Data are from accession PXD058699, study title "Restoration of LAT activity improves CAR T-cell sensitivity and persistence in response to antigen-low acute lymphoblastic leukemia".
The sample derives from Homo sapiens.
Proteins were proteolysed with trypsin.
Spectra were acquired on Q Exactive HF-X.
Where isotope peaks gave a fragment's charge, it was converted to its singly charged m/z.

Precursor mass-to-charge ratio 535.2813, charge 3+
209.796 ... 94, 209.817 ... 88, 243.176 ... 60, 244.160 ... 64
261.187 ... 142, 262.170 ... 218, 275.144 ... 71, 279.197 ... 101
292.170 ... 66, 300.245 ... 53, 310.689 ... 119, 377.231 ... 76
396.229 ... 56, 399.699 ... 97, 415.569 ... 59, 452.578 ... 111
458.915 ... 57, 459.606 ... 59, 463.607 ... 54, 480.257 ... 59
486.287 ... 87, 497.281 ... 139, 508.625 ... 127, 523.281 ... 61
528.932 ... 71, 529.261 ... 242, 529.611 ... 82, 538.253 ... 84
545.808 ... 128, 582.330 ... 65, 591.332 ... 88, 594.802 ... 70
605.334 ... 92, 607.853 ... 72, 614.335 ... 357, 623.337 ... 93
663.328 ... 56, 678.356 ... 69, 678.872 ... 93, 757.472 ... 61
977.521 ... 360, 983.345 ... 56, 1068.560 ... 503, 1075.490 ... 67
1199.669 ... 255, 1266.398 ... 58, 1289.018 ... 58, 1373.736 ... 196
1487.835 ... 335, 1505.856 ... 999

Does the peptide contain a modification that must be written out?
Yes. Modification list: a heavy SILAC label on R2, a heavy SILAC label on R4, phosphorylation on S5 and a SILAC label on K12.

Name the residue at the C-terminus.
That is lysine (K).

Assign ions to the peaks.
y2-H2O at 261.187; y2-NH3 at 262.170; b2-NH3 at 275.144; y2 at 279.197; b2 at 292.170; b5-H3PO4(2+) at 310.689; p-NH3(3+) at 529.611; b8(2+) at 538.253; b9-H3PO4(2+) at 545.808; b9(2+) at 594.802; y10-H3PO4(2+) at 607.853; b10-H3PO4(2+) at 614.335; b10(2+) at 663.328; b11-H3PO4(2+) at 678.356; b8-H3PO4 at 977.521; b8 at 1075.490

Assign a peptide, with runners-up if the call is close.
ER[Label:13C(6)]PR[Label:13C(6)]S[Phospho]LEDLHQK[Label:2H(4)]
Match confidence: 0.99
Other contenders: none close

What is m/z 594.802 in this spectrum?
For m/z 594.802, the assignment is b9(2+): the first 9 residues (ERPRSLEDL), charge 2+.